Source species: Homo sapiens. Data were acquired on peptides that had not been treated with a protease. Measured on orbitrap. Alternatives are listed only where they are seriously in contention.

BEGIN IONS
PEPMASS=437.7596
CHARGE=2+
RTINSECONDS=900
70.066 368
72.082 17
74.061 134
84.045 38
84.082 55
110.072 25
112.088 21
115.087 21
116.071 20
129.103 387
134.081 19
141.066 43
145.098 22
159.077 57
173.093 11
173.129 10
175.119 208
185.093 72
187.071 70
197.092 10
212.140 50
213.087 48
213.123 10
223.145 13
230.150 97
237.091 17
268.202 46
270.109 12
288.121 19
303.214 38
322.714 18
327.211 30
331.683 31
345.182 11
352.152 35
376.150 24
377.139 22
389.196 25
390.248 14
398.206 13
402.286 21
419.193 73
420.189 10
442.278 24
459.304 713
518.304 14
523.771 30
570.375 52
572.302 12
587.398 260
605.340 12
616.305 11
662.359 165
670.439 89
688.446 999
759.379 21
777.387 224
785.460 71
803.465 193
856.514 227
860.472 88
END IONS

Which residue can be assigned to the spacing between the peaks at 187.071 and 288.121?
The spacing of 101.050 matches threonine (T), whose residue mass is 101.048.

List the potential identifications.
ADTKGVKR - 99%

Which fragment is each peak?
688.446: y6
459.304: y4
587.398: y5
175.119: y1
803.465: y7
74.061: imm(T)
230.150: TK internal
670.439: y6-H2O
785.460: y7-H2O
187.071: b2
159.077: a2
84.082: imm(K-NH3)
570.375: y5-NH3
212.140: TK-H2O internal
303.214: y2
442.278: y4-NH3
402.286: y3
112.088: imm(R-NH3)
288.121: b3
72.082: imm(V)
398.206: b4-H2O
572.302: b6
270.109: b3-H2O

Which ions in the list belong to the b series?
b2, b3 and b6.